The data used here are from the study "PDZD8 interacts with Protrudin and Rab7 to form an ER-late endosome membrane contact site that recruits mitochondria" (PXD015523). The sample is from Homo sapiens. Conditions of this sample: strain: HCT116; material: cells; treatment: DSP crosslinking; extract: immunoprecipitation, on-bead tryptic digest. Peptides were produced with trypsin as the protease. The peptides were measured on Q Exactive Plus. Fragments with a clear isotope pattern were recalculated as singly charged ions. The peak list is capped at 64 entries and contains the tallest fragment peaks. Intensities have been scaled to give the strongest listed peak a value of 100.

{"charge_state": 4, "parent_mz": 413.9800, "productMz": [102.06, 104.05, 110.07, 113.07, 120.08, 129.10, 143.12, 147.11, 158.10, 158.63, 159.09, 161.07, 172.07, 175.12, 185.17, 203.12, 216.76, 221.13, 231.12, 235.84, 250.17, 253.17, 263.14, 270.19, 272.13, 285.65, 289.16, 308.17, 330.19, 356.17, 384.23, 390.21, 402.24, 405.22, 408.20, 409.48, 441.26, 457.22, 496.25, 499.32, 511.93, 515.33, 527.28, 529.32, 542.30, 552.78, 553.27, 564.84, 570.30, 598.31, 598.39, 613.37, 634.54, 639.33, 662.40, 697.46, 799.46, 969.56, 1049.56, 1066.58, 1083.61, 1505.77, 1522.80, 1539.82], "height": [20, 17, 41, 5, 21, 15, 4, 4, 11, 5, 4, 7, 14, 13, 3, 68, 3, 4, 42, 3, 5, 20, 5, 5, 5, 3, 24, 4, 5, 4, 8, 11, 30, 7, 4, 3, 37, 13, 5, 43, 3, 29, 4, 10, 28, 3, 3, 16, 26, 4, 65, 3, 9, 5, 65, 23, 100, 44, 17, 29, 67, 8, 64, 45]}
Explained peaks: 175.12: y1+ +R, 289.16: y2+ +N, 402.24: y3+ +L, 515.33: y4+ +L, 662.40: y5+ +F, 799.46: y6+ +H, 969.56: y8+ +GI, 1083.61: y9+ +N, 542.30: y9++, 1539.82: y13+, 270.19: b2+ +IR, 384.23: b3+ +N, 441.26: b4+ +G, 221.13: b4++, 570.30: b5+ +E, 285.65: b5++, 496.25: b9++, 272.13: y2-NH3+, 1066.58: y9-NH3+, 598.31: y10-NH3++, 1522.80: y13-NH3+, 253.17: b2-NH3+, 553.27: b5-NH3+, 409.48: parent-H2O++++, 172.07: int. NG, 308.17: int. GIH, 457.22: int. RNGE, 102.06: imm(E), 110.07: imm(H), 120.08: imm(F)
Interpretation: IRNGENGIHFLLNR 0.99
PTMs: none | Calculated mass: 1651.8907 Da | Precursor error: +0.1 ppm | Species: Homo sapiens | Order not fixed by the main ion series: G7-I8